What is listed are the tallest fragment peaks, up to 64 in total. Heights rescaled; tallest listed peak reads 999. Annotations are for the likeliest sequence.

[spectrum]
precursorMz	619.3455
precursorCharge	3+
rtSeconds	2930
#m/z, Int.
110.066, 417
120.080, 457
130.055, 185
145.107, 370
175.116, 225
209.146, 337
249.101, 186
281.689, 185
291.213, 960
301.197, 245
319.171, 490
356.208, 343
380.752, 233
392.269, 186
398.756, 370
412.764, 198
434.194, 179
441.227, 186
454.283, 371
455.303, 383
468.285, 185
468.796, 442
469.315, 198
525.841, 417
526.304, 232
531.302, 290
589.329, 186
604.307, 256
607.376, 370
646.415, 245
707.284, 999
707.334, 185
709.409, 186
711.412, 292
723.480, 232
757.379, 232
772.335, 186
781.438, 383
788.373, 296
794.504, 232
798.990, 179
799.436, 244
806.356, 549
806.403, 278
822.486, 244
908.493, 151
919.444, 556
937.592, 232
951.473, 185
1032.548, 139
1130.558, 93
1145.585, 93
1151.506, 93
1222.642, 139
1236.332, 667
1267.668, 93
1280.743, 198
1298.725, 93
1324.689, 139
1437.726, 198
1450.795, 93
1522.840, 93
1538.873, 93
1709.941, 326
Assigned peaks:
175.116: y(1)
319.171: y(3)
434.194: y(4)
707.284: y(7)
806.356: y(8)
919.444: y(9)
1032.548: y(10)
711.412: b(3)
356.208: b(3)^2
937.592: b(5)
525.841: b(6)^2
120.080: Imm-F
Plausible peptides:
* [+144.1021]-K[+144.1021]FM[+15.9949]LLIVSGEDSGR [0.99]
Theoretical neutral mass: 1855.0117 Da
Error: +1.6 ppm
Matched intensity: 28%
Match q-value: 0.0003

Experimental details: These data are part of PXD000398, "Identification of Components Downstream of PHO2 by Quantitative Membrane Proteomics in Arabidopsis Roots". Sampled organism(s): Arabidopsis thaliana. Conditions of this sample: material: root; fraction: SCX fraction 48. Proteins were digested with trypsin. The experiment used TripleTOF 5600 as its mass spectrometer.